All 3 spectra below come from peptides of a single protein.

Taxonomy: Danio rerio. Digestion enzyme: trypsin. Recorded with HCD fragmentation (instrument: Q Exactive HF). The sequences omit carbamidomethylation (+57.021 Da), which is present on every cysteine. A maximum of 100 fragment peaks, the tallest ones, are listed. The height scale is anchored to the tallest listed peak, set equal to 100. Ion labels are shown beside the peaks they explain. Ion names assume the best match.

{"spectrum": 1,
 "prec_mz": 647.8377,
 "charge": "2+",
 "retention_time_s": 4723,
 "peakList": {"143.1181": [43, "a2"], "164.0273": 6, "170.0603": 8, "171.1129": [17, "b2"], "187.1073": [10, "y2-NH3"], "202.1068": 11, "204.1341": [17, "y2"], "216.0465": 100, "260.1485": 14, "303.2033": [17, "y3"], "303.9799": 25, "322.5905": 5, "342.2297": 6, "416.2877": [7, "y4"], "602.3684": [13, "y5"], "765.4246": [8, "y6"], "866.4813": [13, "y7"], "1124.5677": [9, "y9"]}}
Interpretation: GIEETYWLVGK (confidence 99%)

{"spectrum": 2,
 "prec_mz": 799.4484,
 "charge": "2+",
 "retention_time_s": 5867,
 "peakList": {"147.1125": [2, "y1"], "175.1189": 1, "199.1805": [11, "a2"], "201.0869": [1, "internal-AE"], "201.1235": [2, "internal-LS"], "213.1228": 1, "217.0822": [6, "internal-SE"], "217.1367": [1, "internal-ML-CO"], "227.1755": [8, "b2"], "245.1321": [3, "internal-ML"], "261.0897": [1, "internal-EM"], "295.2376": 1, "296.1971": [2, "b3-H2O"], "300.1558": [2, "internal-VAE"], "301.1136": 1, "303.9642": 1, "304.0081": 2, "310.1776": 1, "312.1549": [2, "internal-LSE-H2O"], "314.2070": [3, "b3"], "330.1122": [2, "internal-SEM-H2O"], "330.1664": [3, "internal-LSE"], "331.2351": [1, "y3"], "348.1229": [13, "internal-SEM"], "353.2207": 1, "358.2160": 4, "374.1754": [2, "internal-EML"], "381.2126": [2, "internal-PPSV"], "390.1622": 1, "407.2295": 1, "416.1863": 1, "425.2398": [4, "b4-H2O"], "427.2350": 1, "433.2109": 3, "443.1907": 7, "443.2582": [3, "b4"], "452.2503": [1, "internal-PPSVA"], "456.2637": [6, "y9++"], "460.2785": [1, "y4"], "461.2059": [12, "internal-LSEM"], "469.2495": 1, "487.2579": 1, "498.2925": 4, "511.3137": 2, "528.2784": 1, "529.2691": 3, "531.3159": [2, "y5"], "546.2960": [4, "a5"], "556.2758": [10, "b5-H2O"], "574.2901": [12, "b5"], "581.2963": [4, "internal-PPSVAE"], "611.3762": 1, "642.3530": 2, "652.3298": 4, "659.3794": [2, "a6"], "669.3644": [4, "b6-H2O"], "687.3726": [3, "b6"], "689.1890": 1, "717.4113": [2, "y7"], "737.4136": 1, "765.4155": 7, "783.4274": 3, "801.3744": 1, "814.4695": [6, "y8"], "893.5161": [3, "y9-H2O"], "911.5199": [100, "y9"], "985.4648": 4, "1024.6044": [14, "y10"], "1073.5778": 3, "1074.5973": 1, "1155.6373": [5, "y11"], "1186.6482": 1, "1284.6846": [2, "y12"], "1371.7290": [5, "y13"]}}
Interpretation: LLSEMLPPSVAEALK (confidence 99%)

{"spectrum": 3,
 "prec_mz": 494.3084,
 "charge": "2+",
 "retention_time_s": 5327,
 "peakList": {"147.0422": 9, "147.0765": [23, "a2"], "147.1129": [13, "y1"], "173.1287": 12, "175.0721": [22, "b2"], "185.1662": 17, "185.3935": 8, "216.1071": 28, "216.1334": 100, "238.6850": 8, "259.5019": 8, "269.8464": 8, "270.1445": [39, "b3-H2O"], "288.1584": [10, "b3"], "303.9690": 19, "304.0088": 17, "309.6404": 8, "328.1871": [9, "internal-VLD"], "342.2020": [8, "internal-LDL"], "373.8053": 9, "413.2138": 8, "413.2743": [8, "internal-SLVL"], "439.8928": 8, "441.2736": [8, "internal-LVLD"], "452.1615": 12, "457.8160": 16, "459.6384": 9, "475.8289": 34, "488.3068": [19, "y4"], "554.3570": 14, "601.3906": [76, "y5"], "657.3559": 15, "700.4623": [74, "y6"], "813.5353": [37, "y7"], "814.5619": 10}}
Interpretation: SSLVLDLIK (confidence 99%)

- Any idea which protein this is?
  Retinal guanylyl cyclase 2 isoform X1 (gucy2f, A0AC58H9Z6).

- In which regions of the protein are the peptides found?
  SSLVLDLIK (649-657), LLSEMLPPSVAEALK (857-871), GIEETYWLVGK (1054-1064).

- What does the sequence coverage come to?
  covered=35; length=1107 residues; coverage=3%